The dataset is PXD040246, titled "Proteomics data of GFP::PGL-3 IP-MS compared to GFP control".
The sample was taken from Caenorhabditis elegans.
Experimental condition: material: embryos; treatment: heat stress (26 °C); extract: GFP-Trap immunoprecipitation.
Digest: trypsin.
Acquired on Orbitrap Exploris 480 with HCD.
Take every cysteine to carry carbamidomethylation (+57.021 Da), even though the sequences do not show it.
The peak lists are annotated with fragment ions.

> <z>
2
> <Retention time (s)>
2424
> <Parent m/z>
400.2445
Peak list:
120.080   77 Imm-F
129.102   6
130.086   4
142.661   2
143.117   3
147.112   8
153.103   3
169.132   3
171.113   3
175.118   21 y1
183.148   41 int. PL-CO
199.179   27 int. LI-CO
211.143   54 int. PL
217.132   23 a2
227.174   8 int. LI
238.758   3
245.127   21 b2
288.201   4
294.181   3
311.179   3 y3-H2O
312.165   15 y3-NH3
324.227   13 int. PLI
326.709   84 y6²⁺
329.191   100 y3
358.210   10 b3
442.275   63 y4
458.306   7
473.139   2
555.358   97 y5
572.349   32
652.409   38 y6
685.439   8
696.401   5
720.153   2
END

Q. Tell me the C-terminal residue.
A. Arginine (R).

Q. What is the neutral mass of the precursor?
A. 798.474 Da, found by subtracting 1.00728 from the m/z and multiplying the difference by 2.

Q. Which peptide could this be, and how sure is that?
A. FPLIPGR, 98%